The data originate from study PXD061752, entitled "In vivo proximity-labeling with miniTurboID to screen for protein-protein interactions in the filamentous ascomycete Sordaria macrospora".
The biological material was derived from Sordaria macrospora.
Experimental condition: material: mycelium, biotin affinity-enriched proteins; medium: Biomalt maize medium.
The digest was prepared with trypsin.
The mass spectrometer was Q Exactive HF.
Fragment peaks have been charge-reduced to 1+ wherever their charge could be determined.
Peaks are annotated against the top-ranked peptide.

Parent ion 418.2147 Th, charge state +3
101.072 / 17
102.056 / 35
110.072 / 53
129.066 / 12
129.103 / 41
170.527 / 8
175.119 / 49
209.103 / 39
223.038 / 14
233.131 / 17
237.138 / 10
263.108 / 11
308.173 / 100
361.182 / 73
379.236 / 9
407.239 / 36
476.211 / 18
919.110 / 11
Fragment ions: 175.12 is y1, 361.18 is y3, 476.21 is y4, 308.17 is b3, 407.24 is b4, 209.10 is int AH, 101.07 is imm. Q, 102.06 is imm. E, 110.07 is imm. H
Top hit: VAHVIEQDGER (prob. 99%)
PTMs: none
Chemical formula: C52H85N17O19
Calculated mass: 1251.6208 Da
Mass error: +1.2 ppm
Share of listed intensity explained: 76%
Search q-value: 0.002
Observed mass: 1251.622 Da
Stretches of unproven order: V1-H3, I5-Q7, G9-E10